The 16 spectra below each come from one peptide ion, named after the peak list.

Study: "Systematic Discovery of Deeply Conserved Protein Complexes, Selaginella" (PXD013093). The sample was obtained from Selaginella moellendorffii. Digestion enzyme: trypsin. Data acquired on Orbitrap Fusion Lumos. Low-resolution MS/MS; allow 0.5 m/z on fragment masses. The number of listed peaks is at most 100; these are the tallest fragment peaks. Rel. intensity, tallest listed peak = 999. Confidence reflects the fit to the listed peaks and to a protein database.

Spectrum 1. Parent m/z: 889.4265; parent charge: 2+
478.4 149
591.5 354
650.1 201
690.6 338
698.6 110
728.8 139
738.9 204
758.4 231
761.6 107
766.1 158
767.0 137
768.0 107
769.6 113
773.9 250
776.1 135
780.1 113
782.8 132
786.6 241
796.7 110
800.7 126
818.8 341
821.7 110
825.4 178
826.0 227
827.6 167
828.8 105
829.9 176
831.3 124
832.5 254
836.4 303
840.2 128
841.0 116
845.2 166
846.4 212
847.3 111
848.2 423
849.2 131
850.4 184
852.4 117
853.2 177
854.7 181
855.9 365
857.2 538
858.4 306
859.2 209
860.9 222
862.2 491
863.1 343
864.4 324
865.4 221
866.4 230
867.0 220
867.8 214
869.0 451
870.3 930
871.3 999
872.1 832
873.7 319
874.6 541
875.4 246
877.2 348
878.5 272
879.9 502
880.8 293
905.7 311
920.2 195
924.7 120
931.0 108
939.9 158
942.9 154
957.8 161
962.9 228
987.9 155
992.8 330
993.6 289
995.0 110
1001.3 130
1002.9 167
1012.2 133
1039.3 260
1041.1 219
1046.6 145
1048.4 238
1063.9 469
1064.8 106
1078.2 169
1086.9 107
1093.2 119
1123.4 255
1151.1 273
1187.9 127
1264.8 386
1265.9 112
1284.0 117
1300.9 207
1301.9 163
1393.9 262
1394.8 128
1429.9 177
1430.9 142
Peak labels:
  478.4 y4
  591.5 y5
  690.6 y6
  761.6 y7
  769.6 b8-NH3
  782.8 y16^2+
  786.6 b8
  800.7 y8-H2O
  818.8 y8
  873.7 b9
  905.7 y9
  992.8 y10
  1063.9 y11
  1064.8 y11 isotope
  1264.8 y13
  1265.9 y13 isotope
  1300.9 b14
  1301.9 b14 isotope
  1393.9 y14
  1394.8 y14 isotope
  1429.9 b15
  1430.9 b15 isotope
Ranking: {"DVAVENSASSGAVIEDSK": "99%"}
Molecular formula: C72H120N20O32
Theoretical neutral mass: 1776.8378 Da
Error: +0.4 ppm

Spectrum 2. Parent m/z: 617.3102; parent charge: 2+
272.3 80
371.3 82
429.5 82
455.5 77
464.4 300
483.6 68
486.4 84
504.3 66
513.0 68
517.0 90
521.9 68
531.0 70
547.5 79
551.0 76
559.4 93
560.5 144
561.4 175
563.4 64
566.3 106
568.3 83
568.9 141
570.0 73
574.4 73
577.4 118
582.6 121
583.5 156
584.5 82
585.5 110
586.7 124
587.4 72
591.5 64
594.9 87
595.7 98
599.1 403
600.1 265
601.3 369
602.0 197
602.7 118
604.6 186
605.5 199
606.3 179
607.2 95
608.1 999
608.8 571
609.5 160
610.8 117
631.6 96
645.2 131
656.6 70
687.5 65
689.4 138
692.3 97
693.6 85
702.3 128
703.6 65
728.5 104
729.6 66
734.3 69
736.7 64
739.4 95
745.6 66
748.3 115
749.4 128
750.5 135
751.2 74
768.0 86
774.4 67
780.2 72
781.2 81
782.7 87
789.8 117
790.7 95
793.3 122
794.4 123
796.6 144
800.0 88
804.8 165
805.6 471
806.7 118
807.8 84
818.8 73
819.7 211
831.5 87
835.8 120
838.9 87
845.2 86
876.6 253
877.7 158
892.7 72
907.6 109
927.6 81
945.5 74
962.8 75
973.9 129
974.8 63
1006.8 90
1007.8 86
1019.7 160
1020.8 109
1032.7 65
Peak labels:
  371.3 y3
  486.4 y4
  601.3 b6-H2O
  608.1 precursor-H2O^2+
  728.5 y6
  748.3 b7
Ranking: {"LTGSM(ox)IEDVPR": "98%"}
Molecular formula: C51H88N14O19S
Theoretical neutral mass: 1232.6071 Da
Error: -1.0 ppm

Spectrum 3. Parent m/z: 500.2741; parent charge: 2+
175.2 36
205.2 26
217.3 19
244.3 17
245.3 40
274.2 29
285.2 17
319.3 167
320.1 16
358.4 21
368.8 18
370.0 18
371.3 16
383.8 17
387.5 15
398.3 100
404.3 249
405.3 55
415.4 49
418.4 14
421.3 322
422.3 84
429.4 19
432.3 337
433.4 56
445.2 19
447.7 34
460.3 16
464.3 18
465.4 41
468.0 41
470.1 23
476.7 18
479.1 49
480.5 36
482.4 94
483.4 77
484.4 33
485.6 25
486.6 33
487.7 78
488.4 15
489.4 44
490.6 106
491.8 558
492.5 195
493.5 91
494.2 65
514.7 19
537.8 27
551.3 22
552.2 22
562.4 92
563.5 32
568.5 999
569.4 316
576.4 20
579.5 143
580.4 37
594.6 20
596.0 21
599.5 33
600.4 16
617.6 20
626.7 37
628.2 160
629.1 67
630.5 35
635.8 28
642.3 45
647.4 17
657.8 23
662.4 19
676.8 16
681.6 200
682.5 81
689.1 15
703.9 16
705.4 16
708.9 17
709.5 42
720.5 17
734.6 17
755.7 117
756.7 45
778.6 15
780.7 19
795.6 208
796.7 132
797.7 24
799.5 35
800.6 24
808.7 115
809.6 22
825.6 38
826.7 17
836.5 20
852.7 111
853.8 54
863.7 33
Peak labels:
  175.2 y1
  205.2 b2
  274.2 y2
  319.3 b3
  398.3 y6^2+
  404.3 y3-NH3 or a4
  421.3 y3
  422.3 y3 isotope
  432.3 b4
  433.4 b4 isotope
  491.8 precursor-H2O^2+
  562.4 b5-NH3
  563.5 b5-NH3 isotope
  568.5 y4
  569.4 y4 isotope
  579.5 b5
  580.4 b5 isotope
  681.6 y5
  682.5 y5 isotope
  709.5 b6-NH3
  795.6 y6
  796.7 y6 isotope
  825.6 b7
  826.7 b7 isotope
  852.7 y7
  853.8 y7 isotope
Ranking: {"FGNLFFVR": "99%"}
Molecular formula: C50H70N12O10
Theoretical neutral mass: 998.5338 Da
Error: -0.1 ppm

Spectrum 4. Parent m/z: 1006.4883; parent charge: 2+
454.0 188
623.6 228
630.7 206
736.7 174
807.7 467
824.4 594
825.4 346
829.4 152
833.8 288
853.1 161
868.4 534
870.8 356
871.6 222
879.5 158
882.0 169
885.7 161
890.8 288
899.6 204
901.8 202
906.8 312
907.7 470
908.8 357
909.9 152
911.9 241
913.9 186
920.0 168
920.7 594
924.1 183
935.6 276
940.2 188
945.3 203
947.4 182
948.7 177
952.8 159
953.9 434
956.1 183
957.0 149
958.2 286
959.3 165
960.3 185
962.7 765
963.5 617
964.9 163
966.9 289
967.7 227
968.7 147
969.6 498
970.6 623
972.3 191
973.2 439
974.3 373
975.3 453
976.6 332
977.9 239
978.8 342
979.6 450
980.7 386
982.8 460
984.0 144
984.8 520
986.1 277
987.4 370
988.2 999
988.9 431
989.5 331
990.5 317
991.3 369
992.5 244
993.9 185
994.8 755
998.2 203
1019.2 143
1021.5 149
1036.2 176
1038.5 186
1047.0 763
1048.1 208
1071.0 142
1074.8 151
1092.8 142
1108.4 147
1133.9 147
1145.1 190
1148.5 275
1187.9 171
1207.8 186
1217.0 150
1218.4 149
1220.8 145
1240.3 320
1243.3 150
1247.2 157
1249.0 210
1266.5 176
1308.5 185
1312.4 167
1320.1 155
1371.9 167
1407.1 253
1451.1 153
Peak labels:
  807.7 y7
  879.5 b8
  920.7 y8
  975.3 b9-H2O
Ranking: {"EYNAQSADNVIAIM(ox)LDTK": "90%"}
Molecular formula: C85H138N22O32S
Theoretical neutral mass: 2010.9568 Da
Error: +2.6 ppm
Source protein: Pyruvate kinase (SELMODRAFT_234345, D8SK58)
Location: 59-76

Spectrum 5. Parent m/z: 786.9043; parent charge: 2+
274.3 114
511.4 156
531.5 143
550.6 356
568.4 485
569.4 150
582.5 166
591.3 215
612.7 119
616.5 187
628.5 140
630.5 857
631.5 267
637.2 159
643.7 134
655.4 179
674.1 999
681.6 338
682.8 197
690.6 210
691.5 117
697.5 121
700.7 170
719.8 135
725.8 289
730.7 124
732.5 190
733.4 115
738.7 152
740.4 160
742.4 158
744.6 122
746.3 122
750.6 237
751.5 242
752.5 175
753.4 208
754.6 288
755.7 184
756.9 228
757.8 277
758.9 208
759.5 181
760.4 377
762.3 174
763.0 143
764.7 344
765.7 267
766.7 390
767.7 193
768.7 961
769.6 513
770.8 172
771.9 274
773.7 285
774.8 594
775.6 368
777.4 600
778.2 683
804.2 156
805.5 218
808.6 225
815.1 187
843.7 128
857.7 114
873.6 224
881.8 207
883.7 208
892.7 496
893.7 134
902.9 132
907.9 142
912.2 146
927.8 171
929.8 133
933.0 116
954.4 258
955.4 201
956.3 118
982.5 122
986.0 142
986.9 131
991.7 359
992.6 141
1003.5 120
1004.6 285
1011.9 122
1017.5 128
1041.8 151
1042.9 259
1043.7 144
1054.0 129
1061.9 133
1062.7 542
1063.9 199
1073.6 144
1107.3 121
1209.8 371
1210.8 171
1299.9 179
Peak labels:
  274.3 y2
  511.4 b4
  582.5 b5
  674.1 y12^2+
  681.6 b6
  682.8 b6 isotope
  690.6 y6
  691.5 y6 isotope
  730.7 y13^2+
  750.6 b7-H2O
  768.7 b7
  769.6 b7 isotope
  778.2 precursor-H2O^2+
  805.5 y7
  883.7 b8
  892.7 y8
  893.7 y8 isotope
  991.7 y9
  992.6 y9 isotope
  1062.7 y10
  1209.8 y11
  1210.8 y11 isotope
Ranking: {"LLHFAVSDVSDDVR": "99%"}
Molecular formula: C69H109N19O23
Theoretical neutral mass: 1571.7944 Da
Error: -0.2 ppm

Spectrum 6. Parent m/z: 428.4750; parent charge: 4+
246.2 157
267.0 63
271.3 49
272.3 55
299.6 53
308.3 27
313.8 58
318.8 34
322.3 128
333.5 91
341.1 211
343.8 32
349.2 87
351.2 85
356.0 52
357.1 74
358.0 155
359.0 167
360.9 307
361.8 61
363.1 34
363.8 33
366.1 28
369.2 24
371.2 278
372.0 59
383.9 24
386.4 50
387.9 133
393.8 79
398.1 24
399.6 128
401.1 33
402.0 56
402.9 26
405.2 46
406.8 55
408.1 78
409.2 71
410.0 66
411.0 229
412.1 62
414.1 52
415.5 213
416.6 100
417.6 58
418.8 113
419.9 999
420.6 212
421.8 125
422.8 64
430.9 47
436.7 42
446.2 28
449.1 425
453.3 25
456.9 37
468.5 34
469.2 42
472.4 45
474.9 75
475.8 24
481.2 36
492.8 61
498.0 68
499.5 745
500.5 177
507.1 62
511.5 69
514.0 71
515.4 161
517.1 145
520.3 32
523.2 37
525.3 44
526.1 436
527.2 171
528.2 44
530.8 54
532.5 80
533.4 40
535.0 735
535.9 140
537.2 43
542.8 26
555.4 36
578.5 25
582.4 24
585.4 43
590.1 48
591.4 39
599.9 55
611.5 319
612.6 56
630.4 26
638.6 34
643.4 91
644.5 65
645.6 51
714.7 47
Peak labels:
  272.3 y2
  322.3 b5^2+
  333.5 y8^3+
  449.1 y7^2+
  499.5 y8^2+
  515.4 b4
  535.0 y9^2+
  643.4 b5
Ranking: {"NRDEQATWRPGKPR": "99%"}
Molecular formula: C72H115N27O22
Theoretical neutral mass: 1709.8710 Da
Error: -0.1 ppm

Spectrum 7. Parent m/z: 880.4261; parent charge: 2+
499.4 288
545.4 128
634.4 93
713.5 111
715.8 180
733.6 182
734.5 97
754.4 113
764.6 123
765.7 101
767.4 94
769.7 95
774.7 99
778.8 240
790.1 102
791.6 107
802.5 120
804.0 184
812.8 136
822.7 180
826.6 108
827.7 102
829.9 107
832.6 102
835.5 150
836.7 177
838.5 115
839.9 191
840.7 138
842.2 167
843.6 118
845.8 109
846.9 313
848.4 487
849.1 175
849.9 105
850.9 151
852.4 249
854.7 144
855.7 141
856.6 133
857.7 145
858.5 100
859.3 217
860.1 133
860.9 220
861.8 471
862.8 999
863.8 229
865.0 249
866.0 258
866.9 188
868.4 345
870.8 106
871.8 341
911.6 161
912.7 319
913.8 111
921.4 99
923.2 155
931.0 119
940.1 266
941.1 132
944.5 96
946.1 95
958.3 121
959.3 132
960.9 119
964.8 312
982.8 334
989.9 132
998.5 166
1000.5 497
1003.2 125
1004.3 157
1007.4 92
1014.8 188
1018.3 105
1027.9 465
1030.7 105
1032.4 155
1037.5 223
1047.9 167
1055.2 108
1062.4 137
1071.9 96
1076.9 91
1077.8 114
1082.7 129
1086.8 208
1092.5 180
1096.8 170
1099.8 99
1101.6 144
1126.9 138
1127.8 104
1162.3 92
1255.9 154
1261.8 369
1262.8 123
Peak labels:
  499.4 y4
  634.4 b5
  733.6 b6
  734.5 b6 isotope
  848.4 b7
  871.8 precursor-H2O^2+
  912.7 y8
  913.8 y8 isotope
  1027.9 y9
  1126.9 y10
  1127.8 y10 isotope
  1255.9 y11
  1261.8 b11
  1262.8 b11 isotope
Ranking: {"FGHYEVDGLQDPLNR": "99%"}
Molecular formula: C78H114N22O25
Theoretical neutral mass: 1758.8325 Da
Error: +2.9 ppm

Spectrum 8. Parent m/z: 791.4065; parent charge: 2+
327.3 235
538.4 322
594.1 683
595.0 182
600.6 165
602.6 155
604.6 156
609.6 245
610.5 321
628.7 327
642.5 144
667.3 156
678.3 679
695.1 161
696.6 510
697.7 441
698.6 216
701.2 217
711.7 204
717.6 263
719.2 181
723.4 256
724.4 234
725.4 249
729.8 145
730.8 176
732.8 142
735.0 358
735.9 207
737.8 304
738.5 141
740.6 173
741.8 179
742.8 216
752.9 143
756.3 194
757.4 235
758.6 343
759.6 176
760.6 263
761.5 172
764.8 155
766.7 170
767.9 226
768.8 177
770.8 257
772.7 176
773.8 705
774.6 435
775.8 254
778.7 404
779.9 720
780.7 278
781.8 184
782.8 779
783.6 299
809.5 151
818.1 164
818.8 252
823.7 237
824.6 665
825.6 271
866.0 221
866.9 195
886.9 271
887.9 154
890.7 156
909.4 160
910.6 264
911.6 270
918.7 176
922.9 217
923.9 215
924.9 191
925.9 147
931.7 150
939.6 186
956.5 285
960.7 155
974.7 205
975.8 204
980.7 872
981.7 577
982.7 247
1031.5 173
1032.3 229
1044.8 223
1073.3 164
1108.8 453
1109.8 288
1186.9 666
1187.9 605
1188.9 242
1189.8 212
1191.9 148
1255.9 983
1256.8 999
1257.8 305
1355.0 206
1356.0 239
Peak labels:
  327.3 b3
  538.4 y4
  602.6 b5
  609.6 y5
  628.7 y11^2+
  642.5 b6-NH3
  678.3 y12^2+
  696.6 y6
  740.6 b7-H2O
  758.6 b7
  759.6 b7 isotope
  782.8 precursor-H2O^2+
  824.6 y7
  825.6 y7 isotope
  980.7 y9
  981.7 y9 isotope
  1044.8 b10
  1108.8 y10
  1109.8 y10 isotope
  1191.9 b11
  1255.9 y11
  1355.0 y12
Ranking: {"NLVFQGVQSAFESR": "99%"}
Molecular formula: C70H108N20O22
Theoretical neutral mass: 1580.7947 Da
Error: +2.4 ppm
Source protein: Peptidase C14 caspase domain-containing protein (SELMODRAFT_152567, D8S4X0)
Location: 178-191

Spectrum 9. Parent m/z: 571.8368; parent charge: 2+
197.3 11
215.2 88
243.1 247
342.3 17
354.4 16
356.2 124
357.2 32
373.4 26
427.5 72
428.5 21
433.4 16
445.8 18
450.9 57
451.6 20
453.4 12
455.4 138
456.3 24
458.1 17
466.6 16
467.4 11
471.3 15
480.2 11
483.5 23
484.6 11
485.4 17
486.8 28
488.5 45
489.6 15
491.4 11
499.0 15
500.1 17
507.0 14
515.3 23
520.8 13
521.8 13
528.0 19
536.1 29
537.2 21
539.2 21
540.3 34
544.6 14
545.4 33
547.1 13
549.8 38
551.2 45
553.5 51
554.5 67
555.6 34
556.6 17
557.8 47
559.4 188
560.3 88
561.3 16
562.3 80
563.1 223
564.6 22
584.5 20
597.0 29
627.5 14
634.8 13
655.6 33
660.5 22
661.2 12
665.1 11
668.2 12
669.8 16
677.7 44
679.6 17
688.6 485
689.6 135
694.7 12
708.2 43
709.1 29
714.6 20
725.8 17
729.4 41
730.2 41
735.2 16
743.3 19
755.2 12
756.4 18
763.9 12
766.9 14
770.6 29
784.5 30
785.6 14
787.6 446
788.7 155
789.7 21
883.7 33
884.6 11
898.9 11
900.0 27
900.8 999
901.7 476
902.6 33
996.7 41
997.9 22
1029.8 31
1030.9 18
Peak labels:
  215.2 a2
  243.1 b2
  356.2 b3
  357.2 b3 isotope
  373.4 y3
  427.5 a4
  455.4 b4
  456.3 b4 isotope
  488.5 y4
  489.6 y4 isotope
  559.4 y5
  560.3 y5 isotope
  563.1 precursor-H2O^2+
  584.5 b5
  655.6 b6
  688.6 y6
  689.6 y6 isotope
  787.6 y7
  788.7 y7 isotope
  900.8 y8
  901.7 y8 isotope
  996.7 b9
  997.9 b9 isotope
  1029.8 y9
  1030.9 y9 isotope
Ranking: {"LELVEADLLK": "99%"}
Molecular formula: C52H91N11O17
Theoretical neutral mass: 1141.6594 Da
Error: -0.3 ppm

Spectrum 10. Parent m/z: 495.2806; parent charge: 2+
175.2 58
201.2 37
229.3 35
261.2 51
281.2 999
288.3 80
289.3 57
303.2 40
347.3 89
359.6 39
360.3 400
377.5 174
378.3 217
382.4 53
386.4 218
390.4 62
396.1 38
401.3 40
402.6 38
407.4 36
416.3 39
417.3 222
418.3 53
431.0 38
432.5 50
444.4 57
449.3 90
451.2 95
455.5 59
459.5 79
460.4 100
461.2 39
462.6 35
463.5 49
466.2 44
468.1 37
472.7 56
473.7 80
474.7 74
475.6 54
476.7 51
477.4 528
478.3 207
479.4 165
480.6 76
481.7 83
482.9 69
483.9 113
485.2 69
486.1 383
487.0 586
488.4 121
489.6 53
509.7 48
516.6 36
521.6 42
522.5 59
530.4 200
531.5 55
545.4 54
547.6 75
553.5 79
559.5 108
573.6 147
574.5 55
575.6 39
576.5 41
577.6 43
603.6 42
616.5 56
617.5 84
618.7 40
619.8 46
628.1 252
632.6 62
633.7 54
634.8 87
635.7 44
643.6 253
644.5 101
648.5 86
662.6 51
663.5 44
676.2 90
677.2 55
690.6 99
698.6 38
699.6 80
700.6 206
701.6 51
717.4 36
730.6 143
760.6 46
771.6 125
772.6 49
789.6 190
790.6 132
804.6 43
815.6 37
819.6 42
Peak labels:
  175.2 y1
  201.2 b2-H2O
  303.2 y2
  347.3 b3
  386.4 y6^2+
  417.3 y3
  418.3 y3 isotope
  460.4 b4
  461.2 b4 isotope
  486.1 precursor-H2O^2+
  530.4 y4
  531.5 y4 isotope
  573.6 b5
  574.5 b5 isotope
  643.6 y5
  644.5 y5 isotope
  771.6 y6
  772.6 y6 isotope
  815.6 b7
Ranking: {"FAQLLNQR": "98%"}
Molecular formula: C44H72N14O12
Theoretical neutral mass: 988.5454 Da
Error: +1.2 ppm
Source protein: CDP-diacylglycerol--inositol 3-phosphatidyltransferase (SELMODRAFT_411677, D8RIP2)
Location: 59-66

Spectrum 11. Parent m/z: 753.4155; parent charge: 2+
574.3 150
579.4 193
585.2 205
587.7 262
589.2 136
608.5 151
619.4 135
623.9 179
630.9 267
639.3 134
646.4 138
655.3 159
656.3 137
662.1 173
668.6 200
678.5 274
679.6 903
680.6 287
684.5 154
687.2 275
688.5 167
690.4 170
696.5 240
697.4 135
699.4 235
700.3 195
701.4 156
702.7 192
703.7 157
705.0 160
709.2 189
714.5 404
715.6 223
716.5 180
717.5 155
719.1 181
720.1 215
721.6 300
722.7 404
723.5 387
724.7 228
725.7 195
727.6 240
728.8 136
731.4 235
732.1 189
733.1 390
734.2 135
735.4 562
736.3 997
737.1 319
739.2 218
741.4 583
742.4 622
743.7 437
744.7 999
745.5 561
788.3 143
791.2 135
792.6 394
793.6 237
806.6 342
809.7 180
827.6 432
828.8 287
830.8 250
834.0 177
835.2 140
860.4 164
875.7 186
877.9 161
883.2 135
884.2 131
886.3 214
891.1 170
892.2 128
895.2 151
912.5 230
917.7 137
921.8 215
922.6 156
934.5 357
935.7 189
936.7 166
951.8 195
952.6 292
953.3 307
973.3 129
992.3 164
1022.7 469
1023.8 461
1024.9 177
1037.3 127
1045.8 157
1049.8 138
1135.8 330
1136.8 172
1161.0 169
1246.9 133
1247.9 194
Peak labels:
  679.6 y6
  680.6 y6 isotope
  696.5 b7-H2O
  697.4 b7-H2O isotope
  714.5 b7
  715.6 b7 isotope
  744.7 precursor-H2O^2+
  792.6 y7
  793.6 y7 isotope
  827.6 b8
  828.8 b8 isotope
  1022.7 y9
  1135.8 y10
  1136.8 y10 isotope
Ranking: {"SAIVITEIPYGTNK": "90%"}
Molecular formula: C68H112N16O22
Theoretical neutral mass: 1504.8137 Da
Error: +1.8 ppm
Source protein: DNA topoisomerase (ATP-hydrolyzing) (SELMODRAFT_111960, D8S9B4)
Location: 284-297

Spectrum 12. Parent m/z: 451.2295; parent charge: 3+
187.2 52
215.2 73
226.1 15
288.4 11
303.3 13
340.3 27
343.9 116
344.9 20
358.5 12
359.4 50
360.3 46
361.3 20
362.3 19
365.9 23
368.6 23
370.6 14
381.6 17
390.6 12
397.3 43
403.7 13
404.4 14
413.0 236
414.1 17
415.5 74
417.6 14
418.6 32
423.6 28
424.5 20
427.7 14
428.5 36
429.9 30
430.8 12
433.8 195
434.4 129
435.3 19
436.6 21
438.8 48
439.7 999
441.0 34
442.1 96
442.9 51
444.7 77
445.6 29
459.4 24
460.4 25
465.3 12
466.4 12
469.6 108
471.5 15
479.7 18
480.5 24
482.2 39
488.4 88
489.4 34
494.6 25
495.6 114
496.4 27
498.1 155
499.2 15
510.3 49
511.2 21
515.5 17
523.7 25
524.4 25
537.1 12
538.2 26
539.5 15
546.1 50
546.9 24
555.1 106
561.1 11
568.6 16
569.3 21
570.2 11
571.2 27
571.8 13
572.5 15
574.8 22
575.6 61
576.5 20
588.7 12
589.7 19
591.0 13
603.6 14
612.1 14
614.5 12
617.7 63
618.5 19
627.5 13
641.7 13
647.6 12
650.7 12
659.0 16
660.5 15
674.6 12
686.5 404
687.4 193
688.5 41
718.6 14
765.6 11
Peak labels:
  340.3 b3-H2O
  359.4 y3
  413.0 y7^2+
  469.6 y8^2+
  488.4 y4
  489.4 y4 isotope
  498.1 y9^2+
  555.1 y10^2+
Ranking: {"ENNGIHAQEALR": "99%"}
Molecular formula: C55H90N20O20
Theoretical neutral mass: 1350.6640 Da
Error: +2.0 ppm
Source protein: Uncharacterized protein (SELMODRAFT_437527, D8QMU0)
Location: 142-153

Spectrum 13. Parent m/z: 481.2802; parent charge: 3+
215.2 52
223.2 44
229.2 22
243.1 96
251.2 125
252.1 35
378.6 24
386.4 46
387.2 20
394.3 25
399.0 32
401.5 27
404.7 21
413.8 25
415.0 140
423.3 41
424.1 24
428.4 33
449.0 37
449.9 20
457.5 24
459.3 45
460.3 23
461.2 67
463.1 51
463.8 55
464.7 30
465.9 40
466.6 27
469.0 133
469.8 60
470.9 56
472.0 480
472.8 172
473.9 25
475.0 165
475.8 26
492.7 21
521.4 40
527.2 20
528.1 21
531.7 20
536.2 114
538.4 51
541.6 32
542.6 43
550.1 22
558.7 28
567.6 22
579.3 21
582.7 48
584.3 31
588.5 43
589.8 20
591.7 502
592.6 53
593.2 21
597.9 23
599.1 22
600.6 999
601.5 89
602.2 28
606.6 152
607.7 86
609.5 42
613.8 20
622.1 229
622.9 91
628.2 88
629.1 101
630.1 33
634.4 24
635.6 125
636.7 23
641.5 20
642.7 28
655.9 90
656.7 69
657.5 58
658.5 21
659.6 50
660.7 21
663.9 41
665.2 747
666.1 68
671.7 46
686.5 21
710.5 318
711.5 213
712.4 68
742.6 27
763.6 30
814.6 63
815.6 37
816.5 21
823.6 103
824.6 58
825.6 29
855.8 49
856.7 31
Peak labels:
  243.1 b2
  459.3 b4
  536.2 y10^2+
  588.5 y5
  600.6 y11^2+
  655.9 y12-H2O^2+
  665.2 y12^2+
Ranking: {"IEESKPVAAELKK": "99%"}
Molecular formula: C64H112N16O21
Theoretical neutral mass: 1440.8188 Da
Error: -0.0 ppm

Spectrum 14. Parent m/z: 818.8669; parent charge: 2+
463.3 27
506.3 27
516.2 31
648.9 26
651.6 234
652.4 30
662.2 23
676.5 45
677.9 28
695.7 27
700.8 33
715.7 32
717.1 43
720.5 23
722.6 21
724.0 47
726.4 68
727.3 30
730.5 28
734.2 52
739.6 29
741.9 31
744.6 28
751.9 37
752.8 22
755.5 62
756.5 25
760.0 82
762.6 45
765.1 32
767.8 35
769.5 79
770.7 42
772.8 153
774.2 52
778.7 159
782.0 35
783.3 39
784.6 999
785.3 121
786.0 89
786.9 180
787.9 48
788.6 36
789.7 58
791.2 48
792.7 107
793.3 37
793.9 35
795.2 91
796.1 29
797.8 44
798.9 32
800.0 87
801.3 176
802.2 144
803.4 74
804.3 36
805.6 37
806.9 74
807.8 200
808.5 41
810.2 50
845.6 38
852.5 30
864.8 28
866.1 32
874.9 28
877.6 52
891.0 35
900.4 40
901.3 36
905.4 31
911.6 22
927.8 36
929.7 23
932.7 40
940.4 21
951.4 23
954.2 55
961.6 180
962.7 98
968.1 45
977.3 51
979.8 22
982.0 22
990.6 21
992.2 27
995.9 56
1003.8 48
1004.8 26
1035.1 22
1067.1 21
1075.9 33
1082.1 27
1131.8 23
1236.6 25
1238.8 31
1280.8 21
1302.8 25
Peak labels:
  516.2 y4
  651.6 y12^2+
  961.6 y9
  962.7 y9 isotope
Ranking: {"GYDPENPGPPPDPER": "90%"}
Molecular formula: C71H101N19O26
Theoretical neutral mass: 1635.7165 Da
Error: +1.7 ppm
Source protein: Signal recognition particle subunit SRP72 (SELMODRAFT_166386, D8QYK3)
Location: 582-596

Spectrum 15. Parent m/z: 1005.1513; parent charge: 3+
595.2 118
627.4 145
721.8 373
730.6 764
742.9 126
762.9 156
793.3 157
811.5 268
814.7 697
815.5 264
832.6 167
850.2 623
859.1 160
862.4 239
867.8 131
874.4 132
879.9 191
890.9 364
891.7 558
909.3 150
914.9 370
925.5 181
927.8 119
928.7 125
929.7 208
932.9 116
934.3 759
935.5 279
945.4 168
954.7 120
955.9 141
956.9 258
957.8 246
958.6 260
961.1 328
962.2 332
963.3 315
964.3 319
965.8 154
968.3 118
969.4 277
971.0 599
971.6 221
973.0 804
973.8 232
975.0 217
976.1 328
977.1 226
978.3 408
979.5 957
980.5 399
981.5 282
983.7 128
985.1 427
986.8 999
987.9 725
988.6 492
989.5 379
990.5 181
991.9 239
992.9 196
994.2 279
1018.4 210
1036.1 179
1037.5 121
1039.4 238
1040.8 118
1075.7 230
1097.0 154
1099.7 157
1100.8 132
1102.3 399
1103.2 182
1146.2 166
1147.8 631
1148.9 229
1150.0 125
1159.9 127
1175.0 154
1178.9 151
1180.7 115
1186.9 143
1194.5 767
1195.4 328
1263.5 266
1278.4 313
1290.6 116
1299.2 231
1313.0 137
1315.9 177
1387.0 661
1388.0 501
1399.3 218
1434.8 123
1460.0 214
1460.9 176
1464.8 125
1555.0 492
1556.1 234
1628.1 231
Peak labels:
  627.4 b6
  730.6 y16^2+
  811.5 b8
  814.7 y18^2+
  850.2 y19^2+
  862.4 b19^2+
  934.3 y21^2+
  979.5 b10
  980.5 b10 isotope
  988.6 y11
  989.5 y11 isotope
  1018.4 y23^2+
  1075.7 y12
  1102.3 y25^2+
  1147.8 b12
  1148.9 b12 isotope
  1194.5 y27^2+
  1263.5 b28^2+
  1278.4 y29^2+
  1315.9 b14
  1460.0 y16
  1460.9 y16 isotope
  1555.0 b17
  1556.1 b17 isotope
  1628.1 y18
Ranking: {"IEESPAPSPAPAPAAPAPASESGNGEAAAEAAK": "90%"}
Molecular formula: C128H201N35O49
Theoretical neutral mass: 3012.4312 Da
Error: +0.3 ppm
Source protein: CRAL-TRIO domain-containing protein (SELMODRAFT_91570, D8RE23)
Location: 36-68

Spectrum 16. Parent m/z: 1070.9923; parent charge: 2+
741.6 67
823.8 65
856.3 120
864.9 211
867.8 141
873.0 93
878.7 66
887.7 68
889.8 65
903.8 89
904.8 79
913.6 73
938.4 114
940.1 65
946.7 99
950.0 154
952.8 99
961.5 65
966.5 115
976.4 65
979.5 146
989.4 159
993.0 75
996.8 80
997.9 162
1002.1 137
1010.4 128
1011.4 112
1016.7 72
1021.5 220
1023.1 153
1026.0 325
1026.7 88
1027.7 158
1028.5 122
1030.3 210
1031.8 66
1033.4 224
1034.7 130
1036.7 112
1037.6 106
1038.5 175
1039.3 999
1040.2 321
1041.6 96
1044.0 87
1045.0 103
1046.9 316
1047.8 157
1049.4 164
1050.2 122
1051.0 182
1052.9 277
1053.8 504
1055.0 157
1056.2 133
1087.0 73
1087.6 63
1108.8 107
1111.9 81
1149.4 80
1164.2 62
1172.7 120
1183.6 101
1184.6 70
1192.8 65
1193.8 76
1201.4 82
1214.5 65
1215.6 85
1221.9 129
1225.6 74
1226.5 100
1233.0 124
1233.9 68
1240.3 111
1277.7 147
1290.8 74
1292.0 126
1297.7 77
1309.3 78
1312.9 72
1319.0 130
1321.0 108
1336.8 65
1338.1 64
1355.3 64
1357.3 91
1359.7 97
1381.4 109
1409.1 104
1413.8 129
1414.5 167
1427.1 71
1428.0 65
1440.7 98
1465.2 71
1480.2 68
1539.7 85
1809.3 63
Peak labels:
  961.5 y8-H2O
  979.5 y8
  1033.4 b9
  1108.8 y9
  1277.7 b11
  1336.8 y11
  1440.7 b12
  1539.7 b13
Ranking: {"M(ox)NLSDEVDLEDYVSRPDK": "90%"}
Molecular formula: C89H141N23O36S
Theoretical neutral mass: 2139.9630 Da
Error: +3.3 ppm